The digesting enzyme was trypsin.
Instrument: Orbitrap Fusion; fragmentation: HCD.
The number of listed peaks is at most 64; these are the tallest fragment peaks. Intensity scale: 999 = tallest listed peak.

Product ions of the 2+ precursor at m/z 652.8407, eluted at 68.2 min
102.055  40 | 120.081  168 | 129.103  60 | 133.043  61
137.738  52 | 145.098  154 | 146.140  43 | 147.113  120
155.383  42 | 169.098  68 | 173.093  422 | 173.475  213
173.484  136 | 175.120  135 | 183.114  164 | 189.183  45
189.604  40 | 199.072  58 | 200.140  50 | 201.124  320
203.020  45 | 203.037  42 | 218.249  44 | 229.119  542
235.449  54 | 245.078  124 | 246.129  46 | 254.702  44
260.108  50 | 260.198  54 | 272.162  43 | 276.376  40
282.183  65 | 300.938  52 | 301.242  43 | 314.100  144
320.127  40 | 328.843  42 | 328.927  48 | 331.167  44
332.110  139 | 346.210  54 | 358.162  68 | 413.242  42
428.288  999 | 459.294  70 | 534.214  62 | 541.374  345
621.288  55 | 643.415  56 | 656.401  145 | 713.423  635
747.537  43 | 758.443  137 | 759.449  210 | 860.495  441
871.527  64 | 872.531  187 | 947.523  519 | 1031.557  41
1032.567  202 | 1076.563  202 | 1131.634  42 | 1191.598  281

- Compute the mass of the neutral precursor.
  With 1.00728 as the proton mass, (m/z − 1.00728) × 2 = 1303.667 Da.

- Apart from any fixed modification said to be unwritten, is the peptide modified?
  No modification to report.

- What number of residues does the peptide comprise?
  12 residues.

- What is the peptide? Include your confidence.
  LDESFGDLPALK (almost certain)

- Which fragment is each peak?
  147.11  y1
260.20  y2
428.29  y4
541.37  y5
656.40  y6
713.42  y7
860.50  y8
947.52  y9
1076.56  y10
1191.60  y11
229.12  b2
358.16  b3
129.10  y1-18
201.12  a2
169.10  int(PA)
245.08  int(DE)
282.18  int(LPA)
314.10  int(DES-18)
320.13  int(FGD)
332.11  int(DES)
102.06  immonium E
120.08  immonium F
Likely also present: TAVC(cam)IDAILAQK (2+, m/z 651.86): b2 173.09, b3 272.16, y3 346.21, y4 459.29, y6 643.42, y7 758.44, y8 871.53, y9 1031.56